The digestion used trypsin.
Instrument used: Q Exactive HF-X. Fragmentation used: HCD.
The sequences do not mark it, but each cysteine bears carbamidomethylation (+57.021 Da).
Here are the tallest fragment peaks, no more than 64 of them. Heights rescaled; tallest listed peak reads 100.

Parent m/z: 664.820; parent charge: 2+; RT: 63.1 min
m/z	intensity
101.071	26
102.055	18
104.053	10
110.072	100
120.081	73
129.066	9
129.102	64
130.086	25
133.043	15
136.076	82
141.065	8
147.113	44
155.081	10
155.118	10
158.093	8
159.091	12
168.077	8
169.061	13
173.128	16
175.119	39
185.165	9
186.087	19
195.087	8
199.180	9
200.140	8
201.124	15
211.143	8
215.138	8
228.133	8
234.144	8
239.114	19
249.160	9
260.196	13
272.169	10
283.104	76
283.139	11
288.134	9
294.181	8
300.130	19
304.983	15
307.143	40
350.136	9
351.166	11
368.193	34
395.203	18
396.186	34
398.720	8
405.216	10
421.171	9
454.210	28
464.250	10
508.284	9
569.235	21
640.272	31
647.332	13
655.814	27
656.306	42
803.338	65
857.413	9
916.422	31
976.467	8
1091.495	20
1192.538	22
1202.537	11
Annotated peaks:
147.113: y1
307.143: y2
454.210: y3
569.235: y4
640.272: y5
803.338: y6
916.422: y7
186.087: b2
300.130: b3
129.102: y1-H2O
130.086: y1-NH3
168.077: b2-H2O
169.061: b2-NH3
283.104: b3-NH3
395.203: b4-H2O
396.186: b4-NH3
508.284: b5-H2O
857.413: b8-H2O
101.071: a1
158.093: a2
655.814: precursor-H2O(2+)
656.306: precursor-NH3(2+)
200.140: int. NL-CO
228.133: int. NL
350.136: int. YAD
120.081: imm F
133.043: imm C(cam)
136.076: imm Y
Proposed sequence: QGNLLYADFCK
ID confidence: confident, 99%
Mods: only the fixed ones
Formula: C59H89N15O18S
Calculated mass: 1327.6231 Da
Explained intensity: 61%
Backbone bonds with an ion: 9 of 10
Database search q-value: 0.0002
Residues the ladder does not order: Q1-G2